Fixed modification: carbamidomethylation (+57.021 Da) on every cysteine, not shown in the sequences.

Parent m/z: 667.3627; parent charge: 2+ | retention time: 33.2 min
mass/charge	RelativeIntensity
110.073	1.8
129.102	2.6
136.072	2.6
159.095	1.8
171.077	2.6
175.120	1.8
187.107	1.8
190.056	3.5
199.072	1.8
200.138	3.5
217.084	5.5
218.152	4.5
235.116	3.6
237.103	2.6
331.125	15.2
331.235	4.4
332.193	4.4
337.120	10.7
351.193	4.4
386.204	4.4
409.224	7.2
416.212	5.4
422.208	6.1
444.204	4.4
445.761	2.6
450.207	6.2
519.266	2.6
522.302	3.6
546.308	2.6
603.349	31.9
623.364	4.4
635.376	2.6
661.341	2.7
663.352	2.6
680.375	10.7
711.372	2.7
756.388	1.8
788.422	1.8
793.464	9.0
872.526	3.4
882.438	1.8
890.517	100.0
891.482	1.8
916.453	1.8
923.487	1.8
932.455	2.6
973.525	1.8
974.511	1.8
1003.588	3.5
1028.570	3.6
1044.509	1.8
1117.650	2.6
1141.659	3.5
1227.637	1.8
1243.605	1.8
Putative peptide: TDNLPLGTIPHR 99%
Mods: none
Elemental formula: C58H96N18O18
Matched intensity: 57%
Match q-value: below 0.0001
Protein's organism: Cyprinus carpio
Measured neutral mass: 1332.711 Da
Order not shown by the fragments: T1-D2, T8-I9, P10-H11
Ions assigned:
175.120,y1
409.224,y3
623.364,y5
680.375,y6
793.464,y7
890.517,y8
445.761,y8++
1003.588,y9
1117.650,y10
217.084,b2
331.125,b3
444.204,b4
711.372,b7
663.352,y6-NH3
872.526,y8-H2O
199.072,b2-H2O
416.212,a4
235.116,internal PH
110.073,Imm-H

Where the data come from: Sampled organism(s): Cyprinus carpio. Digested with trypsin. Data acquired on TripleTOF 5600.